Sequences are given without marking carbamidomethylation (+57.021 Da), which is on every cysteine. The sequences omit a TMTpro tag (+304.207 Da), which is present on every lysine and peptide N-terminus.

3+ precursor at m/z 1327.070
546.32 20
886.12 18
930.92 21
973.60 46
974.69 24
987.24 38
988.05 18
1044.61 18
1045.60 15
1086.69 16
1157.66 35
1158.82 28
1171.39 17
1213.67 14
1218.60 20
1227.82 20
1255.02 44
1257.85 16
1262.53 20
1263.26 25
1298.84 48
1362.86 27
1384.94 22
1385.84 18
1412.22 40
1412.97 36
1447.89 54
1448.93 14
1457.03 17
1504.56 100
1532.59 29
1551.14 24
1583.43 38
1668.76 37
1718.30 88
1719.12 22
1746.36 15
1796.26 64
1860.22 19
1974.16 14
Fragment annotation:
973.60,y11 or b6
1412.22,b25++
987.24,b15++
1157.66,y13
1532.59,b28++
1384.94,y16
930.92,b14++
546.32,y6
1218.60,b20-H2O++ or b20-NH3++
1262.53,b21++
1385.84,y16 M+1
1044.61,b7
1086.69,y12
1746.36,b33++
Interpretation: HLGTFLAPSCQFPVLPQAALAAGAVALGTGLVGVGASR (90%)
Theoretical neutral mass: 3978.1838 Da; Explained intensity: 30%; Source protein: Rod outer segment membrane protein 1 (ROM1, Q03395); Residues: 48-85; Observed mass: 3978.188 Da

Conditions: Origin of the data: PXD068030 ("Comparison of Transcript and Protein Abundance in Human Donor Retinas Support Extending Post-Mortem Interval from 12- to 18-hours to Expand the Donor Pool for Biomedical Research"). Material from Homo sapiens was analysed. Experimental condition: material: retina (macular punch inferior to fovea); mixed in multiplex: post-mortem interval 12 h and 18 h, 7 donors; fraction: high pH fraction 50% acetonitrile. The proteins had been digested by trypsin. The peptide ions were fragmented by CID; the mass spectrometer was Orbitrap Eclipse. Fragment masses are of low resolution, good to about 0.5 m/z.